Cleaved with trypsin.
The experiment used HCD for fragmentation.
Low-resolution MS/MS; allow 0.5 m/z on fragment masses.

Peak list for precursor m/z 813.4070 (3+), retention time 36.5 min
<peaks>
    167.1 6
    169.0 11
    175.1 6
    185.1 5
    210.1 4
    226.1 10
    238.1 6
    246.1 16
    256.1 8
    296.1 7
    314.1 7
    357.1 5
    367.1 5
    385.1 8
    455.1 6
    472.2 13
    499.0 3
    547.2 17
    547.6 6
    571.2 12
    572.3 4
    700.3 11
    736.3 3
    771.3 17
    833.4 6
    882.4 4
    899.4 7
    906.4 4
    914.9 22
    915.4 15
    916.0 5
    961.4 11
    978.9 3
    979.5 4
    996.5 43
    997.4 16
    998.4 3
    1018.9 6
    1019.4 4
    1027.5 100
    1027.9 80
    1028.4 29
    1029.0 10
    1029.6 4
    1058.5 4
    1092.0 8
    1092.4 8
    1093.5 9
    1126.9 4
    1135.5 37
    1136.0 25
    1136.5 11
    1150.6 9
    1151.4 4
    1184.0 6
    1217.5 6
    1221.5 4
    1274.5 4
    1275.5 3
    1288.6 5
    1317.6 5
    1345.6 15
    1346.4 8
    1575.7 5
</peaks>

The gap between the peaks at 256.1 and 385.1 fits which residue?
Between the peaks lies a gap of 129.0, matching glutamate (E), for which the residue mass is 129.0.

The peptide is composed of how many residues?
Residue count: 23.

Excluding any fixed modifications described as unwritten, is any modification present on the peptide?
No, there is none to report.

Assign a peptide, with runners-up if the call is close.
  APSEPQPRPQEAGPPQAEVPEAR, 99%

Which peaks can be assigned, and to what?
y1 at 175.1; y2 at 246.1; y4 at 472.2; y5 at 571.2; y6 at 700.3; y7 at 771.3; y8 at 899.4; y9 at 996.5; y10 at 1093.5; y10++ at 547.2; y11 at 1150.6; y12 at 1221.5; y15 at 1575.7; y17++ at 914.9; y18++ at 978.9; y19++ at 1027.5; y20++ at 1092.0; y21++ at 1135.5; y22++ at 1184.0; b2 at 169.0; b3 at 256.1; b4 at 385.1; b11 at 1217.5; b12 at 1288.6; b13 at 1345.6; y4-NH3 at 455.1; y8-NH3 at 882.4; b3-H2O at 238.1; b4-H2O at 367.1; y5 isotope at 572.3; y9 isotope at 997.4; y11 isotope at 1151.4; b13 isotope at 1346.4

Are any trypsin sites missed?
Zero.

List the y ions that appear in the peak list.
y1, y2, y4, y5, y6, y7, y8, y9, y10, y11, y12, y15, y17, y18, y19, y20, y21 and y22.

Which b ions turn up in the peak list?
b2, b3, b4, b11, b12 and b13.

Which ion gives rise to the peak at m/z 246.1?
What appears at m/z 246.1 is y2, namely the last 2 residues (AR), charge 1+.